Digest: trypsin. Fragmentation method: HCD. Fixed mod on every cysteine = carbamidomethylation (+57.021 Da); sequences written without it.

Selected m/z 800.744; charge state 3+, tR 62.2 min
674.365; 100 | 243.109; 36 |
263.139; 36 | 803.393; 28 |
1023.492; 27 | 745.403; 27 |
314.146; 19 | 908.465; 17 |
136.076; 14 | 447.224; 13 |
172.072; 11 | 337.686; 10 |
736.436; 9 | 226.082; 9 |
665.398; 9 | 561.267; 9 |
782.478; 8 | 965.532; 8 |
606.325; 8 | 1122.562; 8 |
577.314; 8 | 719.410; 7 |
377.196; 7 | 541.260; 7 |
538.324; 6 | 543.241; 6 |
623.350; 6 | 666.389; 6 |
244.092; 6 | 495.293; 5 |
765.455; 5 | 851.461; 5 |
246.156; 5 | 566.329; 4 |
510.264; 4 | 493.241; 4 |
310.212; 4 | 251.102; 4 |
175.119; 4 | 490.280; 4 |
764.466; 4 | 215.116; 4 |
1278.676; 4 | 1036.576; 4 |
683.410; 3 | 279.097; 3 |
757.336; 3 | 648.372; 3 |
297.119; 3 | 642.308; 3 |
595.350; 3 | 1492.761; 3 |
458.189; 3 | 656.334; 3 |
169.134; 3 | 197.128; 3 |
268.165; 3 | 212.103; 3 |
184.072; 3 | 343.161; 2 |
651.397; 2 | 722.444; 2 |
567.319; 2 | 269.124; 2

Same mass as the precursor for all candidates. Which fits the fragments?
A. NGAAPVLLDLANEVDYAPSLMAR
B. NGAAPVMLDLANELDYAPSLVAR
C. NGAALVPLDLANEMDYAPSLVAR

Answer A: NGAAPVLLDLANEVDYAPSLMAR. Matched b and y ions by option: 20 for A, 6 for B and 10 for C.

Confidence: 99%
Peak labels: 136.076 imm. Y, 169.134 int PV-CO, 172.072 b2, 175.119 y1, 197.128 int PV, 215.116 a3, 226.082 b3-NH3, 243.109 b3, 244.092 int NE, 246.156 y2, 251.102 int DY-CO, 268.165 int APV, 279.097 int DY, 297.119 b4-NH3, 310.212 int PVL, 314.146 b4, 337.686 y6++, 343.161 int NEV, 377.196 y3, 458.189 int NEVD, 490.280 y4, 493.241 b6-NH3, 510.264 b6, 538.324 int PVLLD, 577.314 y5, 606.325 b7-NH3, 623.350 b7, 674.365 y6, 719.410 b8-NH3, 736.436 b8, 745.403 y7, 851.461 b9, 908.465 y8, 1023.492 y9, 1122.562 y10, 1278.676 b13, 1492.761 b15